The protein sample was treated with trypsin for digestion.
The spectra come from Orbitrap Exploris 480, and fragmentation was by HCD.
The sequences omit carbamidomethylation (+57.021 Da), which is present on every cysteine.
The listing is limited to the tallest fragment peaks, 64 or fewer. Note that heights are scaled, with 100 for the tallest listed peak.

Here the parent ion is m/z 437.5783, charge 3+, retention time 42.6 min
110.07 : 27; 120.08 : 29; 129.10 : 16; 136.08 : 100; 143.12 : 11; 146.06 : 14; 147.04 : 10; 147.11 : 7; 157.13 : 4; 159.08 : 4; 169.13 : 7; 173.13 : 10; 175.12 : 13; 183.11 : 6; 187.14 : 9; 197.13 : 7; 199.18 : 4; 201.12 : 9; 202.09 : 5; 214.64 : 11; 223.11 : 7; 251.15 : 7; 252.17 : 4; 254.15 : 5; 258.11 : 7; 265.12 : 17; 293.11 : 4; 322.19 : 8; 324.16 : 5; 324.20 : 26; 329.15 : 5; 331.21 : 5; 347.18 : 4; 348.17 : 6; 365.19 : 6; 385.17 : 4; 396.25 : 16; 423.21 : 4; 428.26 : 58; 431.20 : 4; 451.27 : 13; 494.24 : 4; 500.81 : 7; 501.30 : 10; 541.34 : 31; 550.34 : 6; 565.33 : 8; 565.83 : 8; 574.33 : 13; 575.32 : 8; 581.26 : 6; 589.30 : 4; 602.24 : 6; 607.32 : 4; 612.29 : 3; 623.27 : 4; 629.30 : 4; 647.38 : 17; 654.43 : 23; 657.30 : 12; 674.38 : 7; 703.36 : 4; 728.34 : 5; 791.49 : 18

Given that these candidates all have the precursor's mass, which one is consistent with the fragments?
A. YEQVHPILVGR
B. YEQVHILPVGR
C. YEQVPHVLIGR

B fits best.

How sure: 99%
Interpreted peaks:
Imm-Y: 136.08
y4+: 428.26
y5+: 541.34
Imm-H: 110.07
y6+: 654.43
y7+: 791.49
a2+: 265.12
y7++: 396.25
y10++: 574.33
y1+: 175.12
b5+: 657.30
y4++: 214.64
y9-NH3++: 501.30
y10-H2O++ 13C: 565.83
y10-H2O++: 565.33
internal PV-CO: 169.13
internal EQ: 258.11
internal PV: 197.13
internal HI: 251.15
internal QVH: 365.19
y3+: 331.21
b5++: 329.15
internal PVG: 254.15
a5+: 629.30
b2+: 293.11
internal EQVH: 494.24